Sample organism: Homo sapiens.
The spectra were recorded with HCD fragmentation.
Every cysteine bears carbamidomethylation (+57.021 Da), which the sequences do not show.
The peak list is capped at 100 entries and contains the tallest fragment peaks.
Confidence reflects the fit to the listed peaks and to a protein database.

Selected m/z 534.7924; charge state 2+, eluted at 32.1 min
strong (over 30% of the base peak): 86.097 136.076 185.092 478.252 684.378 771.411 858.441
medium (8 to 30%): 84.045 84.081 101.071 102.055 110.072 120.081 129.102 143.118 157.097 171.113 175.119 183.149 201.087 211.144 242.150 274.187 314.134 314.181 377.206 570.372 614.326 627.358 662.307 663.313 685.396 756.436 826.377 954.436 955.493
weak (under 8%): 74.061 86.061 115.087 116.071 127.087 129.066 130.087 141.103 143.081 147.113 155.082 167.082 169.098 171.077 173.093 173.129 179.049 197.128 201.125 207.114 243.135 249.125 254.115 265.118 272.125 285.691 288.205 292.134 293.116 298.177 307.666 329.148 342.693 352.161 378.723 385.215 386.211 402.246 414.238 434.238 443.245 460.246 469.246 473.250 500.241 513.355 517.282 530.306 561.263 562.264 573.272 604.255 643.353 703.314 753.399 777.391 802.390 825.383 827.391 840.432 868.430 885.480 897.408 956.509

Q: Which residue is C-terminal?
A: The residue is arginine (R).

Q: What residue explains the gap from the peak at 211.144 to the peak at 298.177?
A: The separation is 87.033, consistent with serine (S) at residue mass 87.032.

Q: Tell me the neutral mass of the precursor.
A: 1067.570 Da, which is the difference m/z − 1.00728 multiplied by 2.

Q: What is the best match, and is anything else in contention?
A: LPSSGPQNLR
Certainty: 99%
Other candidates: none in contention

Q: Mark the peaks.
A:
  84.045 immonium Q-NH3
  86.097 immonium L/I
  101.071 immonium Q
  127.087 internal GP-CO
  155.082 internal GP
  157.097 internal PS-CO
  167.082 internal PS-H2O
  175.119 y1
  183.149 a2
  185.092 internal PS
  211.144 b2
  254.115 internal PSS-H2O
  272.125 internal PSS
  288.205 y2
  298.177 b3
  314.181 y5++
  329.148 internal PSSG
  342.693 y6++
  377.206 y7-H2O++
  386.211 y7++
  402.246 y3
  469.246 y9-H2O++
  478.252 y9++
  530.306 y4
  627.358 y5
  684.378 y6
  753.399 y7-H2O
  771.411 y7
  840.432 y8-H2O
  858.441 y8
  955.493 y9

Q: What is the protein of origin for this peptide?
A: Collagen alpha-1(XIV) chain (COL14A1, Q05707), residues 827 to 836.

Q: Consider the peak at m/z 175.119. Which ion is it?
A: What appears at m/z 175.119 is y1, namely the last residue (R), charge 1+.